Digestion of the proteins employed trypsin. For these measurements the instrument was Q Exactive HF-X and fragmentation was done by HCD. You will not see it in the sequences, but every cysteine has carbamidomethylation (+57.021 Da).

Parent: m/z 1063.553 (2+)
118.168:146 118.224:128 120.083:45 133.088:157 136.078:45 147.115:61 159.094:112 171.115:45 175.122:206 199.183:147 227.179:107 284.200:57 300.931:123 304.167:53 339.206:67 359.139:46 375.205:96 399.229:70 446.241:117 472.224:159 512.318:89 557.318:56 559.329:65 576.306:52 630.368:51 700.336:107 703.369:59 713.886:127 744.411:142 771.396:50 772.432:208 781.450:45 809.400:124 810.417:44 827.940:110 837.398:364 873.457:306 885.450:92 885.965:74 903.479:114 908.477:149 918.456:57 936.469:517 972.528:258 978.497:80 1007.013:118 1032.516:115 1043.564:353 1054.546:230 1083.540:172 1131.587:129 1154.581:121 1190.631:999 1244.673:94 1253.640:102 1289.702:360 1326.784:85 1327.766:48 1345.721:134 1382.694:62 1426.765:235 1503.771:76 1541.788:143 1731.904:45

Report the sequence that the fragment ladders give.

At charge 2+, a precursor m/z of 1063.553 gives a neutral mass of 2125.091 Da.

y ladder, starting at 19.018 for water plus a proton, read from the C-terminus:
y1 175.122: +156.104 = R
y2 304.167: +129.045 = E
y3 375.205: +71.038 = A
y4 446.241: +71.036 = A
y5 559.329: +113.088 = L/I
y6 630.368: +71.039 = A
y7 744.411: +114.043 = N
y8 873.457: +129.046 = E
y9 972.528: +99.071 = V
y10 1043.564: +71.036 = A
y11 1190.631: +147.067 = F
y12 1289.702: +99.071 = V
y13 1426.765: +137.063 = H
y14 1541.788: +115.023 = D
Final y -> MH+: 584.31 = a stretch of undetermined residues

b fragments, read from the N-terminus, starting with one proton (1.007):
b2 171.115: +170.108 = possibly A + V, or G + L/I (order not shown)
b4 472.224: +301.109 = possibly D + W (order not shown)
b6 700.336: +228.112 = possibly D + L/I, or E + V, or M + P (order not shown)
b7 837.398: +137.062 = H
b8 936.469: +99.071 = V
b9 1083.540: +147.071 = F
b10 1154.581: +71.041 = A
b11 1253.640: +99.059 = V
b12 1382.694: +129.054 = E

Between the cleavages of b 472.224 and y 1541.788, by the precursor mass: 113.09 = L/I

Reading, N- to C-terminus: <170.108><301.109>LDHVFAVENALAAER (unresolved stretches are given as masses). L stands for leucine or isoleucine, which have the same mass.

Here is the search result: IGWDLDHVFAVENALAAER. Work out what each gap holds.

The gap of 170.108 is IG, calculated 170.106.
The gap of 301.109 is WD, calculated 301.106.
The peptide's calculated mass is 2125.059 Da.

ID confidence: 99%
Assignments:
120.083	Imm-F
159.094	Imm-W
171.115	b2
175.122	y1
304.167	y2
359.139	int(GWD)
375.205	y3
446.241	y4
472.224	b4
559.329	y5
630.368	y6
700.336	b6
713.886	y13(2+)
744.411	y7
771.396	y14(2+)
809.400	a7
827.940	y15(2+)
837.398	b7
873.457	y8
885.450	y16(2+)
908.477	a8
918.456	b8-18
936.469	b8
972.528	y9
978.497	y17(2+)
1007.013	y18(2+)
1043.564	y10
1054.546	precursor-18(2+)
1083.540	b9
1154.581	b10
1190.631	y11
1253.640	b11
1289.702	y12
1382.694	b12
1426.765	y13
1541.788	y14
Probably co-isolated: IIESPLQTLVEMPVNTDVK, 2+, precursor 1063.60. Ions: y1 147.115, b2 227.179, y5 576.306, y7 772.432, b7 781.450, y8 903.479, y9 1032.516, y10 1131.587, y11 1244.673, y12 1345.721